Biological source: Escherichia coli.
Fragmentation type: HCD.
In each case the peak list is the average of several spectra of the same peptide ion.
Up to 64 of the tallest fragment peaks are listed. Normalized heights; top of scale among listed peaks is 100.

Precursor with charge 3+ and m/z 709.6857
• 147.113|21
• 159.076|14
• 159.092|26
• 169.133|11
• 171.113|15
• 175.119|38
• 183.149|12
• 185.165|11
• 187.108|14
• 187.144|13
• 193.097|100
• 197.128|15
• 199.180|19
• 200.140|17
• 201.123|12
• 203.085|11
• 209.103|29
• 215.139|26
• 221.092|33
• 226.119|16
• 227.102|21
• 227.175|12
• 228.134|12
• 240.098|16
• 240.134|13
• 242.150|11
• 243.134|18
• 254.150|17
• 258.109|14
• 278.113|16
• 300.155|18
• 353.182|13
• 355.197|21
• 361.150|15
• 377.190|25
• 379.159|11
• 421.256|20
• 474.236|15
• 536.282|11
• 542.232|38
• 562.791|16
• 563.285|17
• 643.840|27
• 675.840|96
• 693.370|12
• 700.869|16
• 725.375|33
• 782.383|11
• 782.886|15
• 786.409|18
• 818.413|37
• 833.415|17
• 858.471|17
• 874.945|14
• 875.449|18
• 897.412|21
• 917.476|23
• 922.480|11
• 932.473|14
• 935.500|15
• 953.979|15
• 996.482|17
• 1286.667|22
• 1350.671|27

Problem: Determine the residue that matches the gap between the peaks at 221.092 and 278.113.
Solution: Subtraction gives 57.021, which matches the residue mass of glycine (G) (57.021).

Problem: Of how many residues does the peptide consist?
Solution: Residue count: 19.

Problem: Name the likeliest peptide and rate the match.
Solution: GYGTLADVPEKVDM(+15.99)VDVFR [99%]

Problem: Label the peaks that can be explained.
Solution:
mz,ion
159.076,internal GT
169.133,internal VP-CO
175.119,y1
187.144,internal TL-CO
193.097,a2
197.128,internal VP
215.139,internal TL
221.092,b2
227.102,internal PE
278.113,b3
300.155,internal LAD
355.197,internal PEK
361.150,b4-H2O
379.159,b4
421.256,y3
474.236,b5-H2O
536.282,y4
562.791,y9^2
563.285,b6
643.840,y11-CH4SO^2
675.840,y11^2
693.370,y12-CH4SO^2
725.375,y12^2
782.383,y6
782.886,y13^2
786.409,y14-CH4SO^2
818.413,y14^2
833.415,y7-CH4SO
874.945,y15^2
875.449,y15^2 13C
897.412,y7
932.473,y8-CH4SO
953.979,y17^2
996.482,y8
1286.667,y11-CH4SO
1350.671,y11

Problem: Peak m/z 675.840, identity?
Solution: That peak, m/z 675.840, is y11^2: the last 11 residues (PEKVDMVDVFR), charge 2+.

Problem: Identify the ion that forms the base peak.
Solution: The signal at m/z 193.097 corresponds to a2, namely the first 2 residues (GY), charge 1+, minus CO.

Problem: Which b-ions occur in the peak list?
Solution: b2, b3, b4 and b6.